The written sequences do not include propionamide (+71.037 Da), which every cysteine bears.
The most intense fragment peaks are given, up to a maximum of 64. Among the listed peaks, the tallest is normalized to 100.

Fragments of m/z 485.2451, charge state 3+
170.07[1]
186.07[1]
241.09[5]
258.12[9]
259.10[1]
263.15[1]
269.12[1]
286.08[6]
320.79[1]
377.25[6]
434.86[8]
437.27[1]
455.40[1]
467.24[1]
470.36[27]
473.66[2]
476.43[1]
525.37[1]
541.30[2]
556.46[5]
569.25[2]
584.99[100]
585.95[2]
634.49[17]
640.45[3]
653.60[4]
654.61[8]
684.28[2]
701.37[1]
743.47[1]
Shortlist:
1. WVGGWDIDLQHK: 99%
Mass error: -1.0 ppm
Matched intensity: 73%
Backbone bonds with an ion: 7 of 11
Stretches of unproven order: G4-W5, D8-H11
Annotation:
| m/z | ion |
|---|---|
| 258.12 | a(2) |
| 286.08 | b(2) |
| 377.25 | y(6)++ |
| 434.86 | y(7)++ |
| 556.46 | y(9)++ |
| 584.99 | y(10)++ |
| 634.49 | y(11)++ |
| 640.45 | y(5) |
| 654.61 | b(11)++ |

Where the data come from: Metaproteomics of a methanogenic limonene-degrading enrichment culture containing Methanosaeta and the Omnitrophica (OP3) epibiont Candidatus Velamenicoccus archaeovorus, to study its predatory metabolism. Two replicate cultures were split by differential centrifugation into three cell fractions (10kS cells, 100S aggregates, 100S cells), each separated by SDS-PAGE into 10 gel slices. The sample: run type: fraction series; organism: Methanosaeta and Candidatus Velamenicoccus archaeovorus (enrichment culture); material: cells; medium: methanogenic medium with limonene as carbon source; extract: 10 000 S pellet (10kS cells); fraction: gel slice 04. Enzyme used for proteolysis: trypsin. Mass spectrometer LTQ Orbitrap Velos, fragmentation CID. MS2 resolution: low (0.5 m/z tolerance).